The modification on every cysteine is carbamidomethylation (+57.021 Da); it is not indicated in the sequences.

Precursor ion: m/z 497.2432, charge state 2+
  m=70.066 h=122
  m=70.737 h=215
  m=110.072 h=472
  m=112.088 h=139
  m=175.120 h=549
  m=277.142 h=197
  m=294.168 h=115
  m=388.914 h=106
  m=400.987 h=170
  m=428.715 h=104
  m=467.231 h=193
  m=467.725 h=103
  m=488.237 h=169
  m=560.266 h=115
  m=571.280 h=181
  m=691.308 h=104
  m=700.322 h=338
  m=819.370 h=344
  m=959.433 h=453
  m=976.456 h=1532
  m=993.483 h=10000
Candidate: HREHMQR (0.99)
Mods: none
Monoisotopic mass: 992.4723 Da
Mass error: -0.4 ppm
Share of listed intensity explained: 82%
Bond coverage: 6 of 6
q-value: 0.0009
Protein: Branched-chain-amino-acid aminotransferase (ilvE, A0A7H8UEN9)
Species: Enterobacter cloacae
Residues the ladder does not order: none
Labelled peaks: imm H = 110.072 | imm R-NH3 = 112.088 | y1 = 175.120 | b2-NH3 = 277.142 | b2 = 294.168 | y6 2+ = 428.715 | precursor-H2O 2+ = 488.237 | b4 = 560.266 | y4 = 571.280 | b5 = 691.308 | y5 = 700.322 | b6 = 819.370 | precursor = 993.483

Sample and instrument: Source organism: Enterobacter cloacae. Conditions of this sample: strain: ATCC 23355; material: cell lysate; extract: streptavidin enrichment of click-labelled proteins. The enzyme used for digestion was trypsin. Data were collected on Q Exactive Plus. Where isotope peaks gave a fragment's charge, it was converted to its singly charged m/z.